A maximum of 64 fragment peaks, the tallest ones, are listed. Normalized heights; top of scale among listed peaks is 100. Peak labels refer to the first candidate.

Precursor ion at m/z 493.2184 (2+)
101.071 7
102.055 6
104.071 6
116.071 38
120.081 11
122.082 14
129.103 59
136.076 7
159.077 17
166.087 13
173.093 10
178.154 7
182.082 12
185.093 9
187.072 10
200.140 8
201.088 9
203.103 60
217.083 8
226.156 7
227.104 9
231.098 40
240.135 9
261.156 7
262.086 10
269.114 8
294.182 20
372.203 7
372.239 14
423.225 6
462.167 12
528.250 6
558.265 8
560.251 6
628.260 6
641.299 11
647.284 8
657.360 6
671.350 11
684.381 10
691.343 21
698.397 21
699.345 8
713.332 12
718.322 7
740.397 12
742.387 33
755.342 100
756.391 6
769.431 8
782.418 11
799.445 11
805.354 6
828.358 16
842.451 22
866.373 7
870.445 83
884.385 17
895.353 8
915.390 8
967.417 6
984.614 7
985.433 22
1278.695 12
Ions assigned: 166.087 -> y1, 294.182 -> y2, 423.225 -> y3, 641.299 -> y5, 755.342 -> y6, 884.385 -> y7, 231.098 -> b2, 691.343 -> y6-CH4SO, 866.373 -> y7-H2O, 628.260 -> b6-CH4SO, 203.103 -> a2, 985.433 -> p, 462.167 -> ENM[+15.9949]A internal, 102.055 -> imm(E), 120.081 -> imm(F)
Best match: TENM[+15.9949]AEKF
Posterior probability: 0.99
Lower-ranked matches: nothing close
Modifications: oxidation on M4 | Theoretical neutral mass: 984.4222 Da | Precursor mass error: -0.0 ppm | Share of listed intensity explained: 35% | Bond coverage: 6 of 7 | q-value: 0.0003 | Protein match: Vacuolar protein sorting-associated protein 37B (VPS37B, Q9H9H4) | Organism: Homo sapiens | Order not fixed by the main ion series: M4-A5

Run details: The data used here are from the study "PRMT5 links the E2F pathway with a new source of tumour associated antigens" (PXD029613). Origin (species): Homo sapiens. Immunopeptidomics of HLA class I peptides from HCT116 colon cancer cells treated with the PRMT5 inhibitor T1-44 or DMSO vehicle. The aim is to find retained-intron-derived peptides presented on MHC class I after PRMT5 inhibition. Recorded for this sample: strain: HCT116; material: colon cancer cells. Enzyme: none (no digestion step). These spectra were measured on Orbitrap Fusion Lumos.